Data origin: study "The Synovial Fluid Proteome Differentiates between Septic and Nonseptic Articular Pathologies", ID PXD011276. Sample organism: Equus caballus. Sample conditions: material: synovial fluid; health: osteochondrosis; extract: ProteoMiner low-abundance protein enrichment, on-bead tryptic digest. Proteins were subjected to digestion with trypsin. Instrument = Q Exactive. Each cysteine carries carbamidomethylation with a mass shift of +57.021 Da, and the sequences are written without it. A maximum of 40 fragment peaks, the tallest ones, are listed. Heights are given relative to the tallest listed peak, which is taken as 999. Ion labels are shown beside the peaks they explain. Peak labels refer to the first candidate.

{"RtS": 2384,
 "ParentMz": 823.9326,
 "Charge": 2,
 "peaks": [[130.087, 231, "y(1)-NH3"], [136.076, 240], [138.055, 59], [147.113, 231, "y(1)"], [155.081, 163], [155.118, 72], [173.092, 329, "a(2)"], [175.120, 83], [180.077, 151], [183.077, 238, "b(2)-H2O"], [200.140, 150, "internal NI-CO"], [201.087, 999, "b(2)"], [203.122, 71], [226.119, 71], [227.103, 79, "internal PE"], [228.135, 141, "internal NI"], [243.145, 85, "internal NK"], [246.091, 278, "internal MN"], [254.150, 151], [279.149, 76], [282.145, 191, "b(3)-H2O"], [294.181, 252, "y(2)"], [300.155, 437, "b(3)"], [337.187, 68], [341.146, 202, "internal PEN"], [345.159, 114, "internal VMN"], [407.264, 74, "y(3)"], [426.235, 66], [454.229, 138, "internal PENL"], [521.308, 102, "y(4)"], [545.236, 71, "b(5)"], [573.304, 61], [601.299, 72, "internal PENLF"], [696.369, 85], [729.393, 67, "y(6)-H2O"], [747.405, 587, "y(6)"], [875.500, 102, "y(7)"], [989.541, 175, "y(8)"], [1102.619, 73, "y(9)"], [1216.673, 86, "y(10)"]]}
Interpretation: EAVMNINKPENLFK
Probability correct: 0.99
Share of listed intensity explained: 80%; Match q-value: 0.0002; From protein: Vitamin K-dependent protein S (PROS1, A0A3Q2HAN3); Residues: 639-652; Neutral mass: 1645.851 Da; Order not shown by the fragments: E1-A2, P9-E10